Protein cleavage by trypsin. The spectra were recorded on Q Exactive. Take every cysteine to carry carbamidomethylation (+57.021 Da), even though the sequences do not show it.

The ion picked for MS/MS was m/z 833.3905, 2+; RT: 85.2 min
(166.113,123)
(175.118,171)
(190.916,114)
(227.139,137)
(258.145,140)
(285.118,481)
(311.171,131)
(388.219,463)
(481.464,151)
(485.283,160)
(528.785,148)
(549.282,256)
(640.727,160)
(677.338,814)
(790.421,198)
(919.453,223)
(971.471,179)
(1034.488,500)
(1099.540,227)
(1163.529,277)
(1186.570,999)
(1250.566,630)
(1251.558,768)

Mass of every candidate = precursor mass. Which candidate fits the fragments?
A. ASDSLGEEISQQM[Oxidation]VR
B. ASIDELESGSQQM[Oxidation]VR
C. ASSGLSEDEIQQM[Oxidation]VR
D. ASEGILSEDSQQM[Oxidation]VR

C, i.e. ASSGLSEDEIQQM[Oxidation]VR. Matches among the b and y ions: 3 for A, 3 for B, 8 for C and 3 for D.

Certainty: 0.99
Identified fragments:
175.118	y1
258.145	internal SGL
285.118	b4-H2O
485.283	y4-CH4SO
549.282	y4
677.338	y5
790.421	y6
919.453	y7
1034.488	y8
1099.540	y9-CH4SO
1163.529	y9
1186.570	y10-CH4SO
1250.566	y10